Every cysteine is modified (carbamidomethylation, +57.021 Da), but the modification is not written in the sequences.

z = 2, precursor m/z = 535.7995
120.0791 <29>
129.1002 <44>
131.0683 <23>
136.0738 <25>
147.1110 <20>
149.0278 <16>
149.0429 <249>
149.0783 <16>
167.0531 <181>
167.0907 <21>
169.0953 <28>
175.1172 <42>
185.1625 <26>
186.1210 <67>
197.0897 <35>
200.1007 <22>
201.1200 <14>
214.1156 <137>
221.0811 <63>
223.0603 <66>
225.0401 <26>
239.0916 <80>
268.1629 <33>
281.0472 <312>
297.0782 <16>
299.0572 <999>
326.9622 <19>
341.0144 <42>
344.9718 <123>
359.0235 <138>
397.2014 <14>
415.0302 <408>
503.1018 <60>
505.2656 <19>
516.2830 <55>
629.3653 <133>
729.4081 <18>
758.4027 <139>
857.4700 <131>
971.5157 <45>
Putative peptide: VNVELNNIR
Assignment confidence: near certain
Competing matches: n/a
PTMs: none
Monoisotopic mass: 1069.5880 Da
Error: -3.3 ppm
Explained intensity: 20%
Bonds covered: 6 of 8
Observed mass: 1069.584 Da
Residues whose order the peaks leave open: N6-I8
Fragment matches:
120.0791 <29> [n/a]
129.1002 <44> [n/a]
131.0683 <23> [n/a]
136.0738 <25> [n/a]
147.1110 <20> [n/a]
149.0278 <16> [n/a]
149.0429 <249> [n/a]
149.0783 <16> [n/a]
167.0531 <181> [n/a]
167.0907 <21> [n/a]
169.0953 <28> [n/a]
175.1172 <42> [y1]
185.1625 <26> [n/a]
186.1210 <67> [a2]
197.0897 <35> [b2-NH3]
200.1007 <22> [n/a]
201.1200 <14> [n/a]
214.1156 <137> [b2]
221.0811 <63> [n/a]
223.0603 <66> [n/a]
225.0401 <26> [n/a]
239.0916 <80> [n/a]
268.1629 <33> [n/a]
281.0472 <312> [n/a]
297.0782 <16> [n/a]
299.0572 <999> [n/a]
326.9622 <19> [n/a]
341.0144 <42> [n/a]
344.9718 <123> [n/a]
359.0235 <138> [n/a]
397.2014 <14> [n/a]
415.0302 <408> [n/a]
503.1018 <60> [n/a]
505.2656 <19> [n/a]
516.2830 <55> [y4]
629.3653 <133> [y5]
729.4081 <18> [n/a]
758.4027 <139> [y6]
857.4700 <131> [y7]
971.5157 <45> [y8]

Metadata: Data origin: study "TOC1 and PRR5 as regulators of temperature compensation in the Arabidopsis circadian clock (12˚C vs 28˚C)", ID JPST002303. The sample was taken from Arabidopsis thaliana. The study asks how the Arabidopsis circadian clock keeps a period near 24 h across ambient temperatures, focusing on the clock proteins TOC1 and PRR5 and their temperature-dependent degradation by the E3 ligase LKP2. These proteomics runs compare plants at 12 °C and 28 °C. Cleavage enzyme: trypsin. Instrument = Orbitrap Exploris 480; fragmentation = HCD.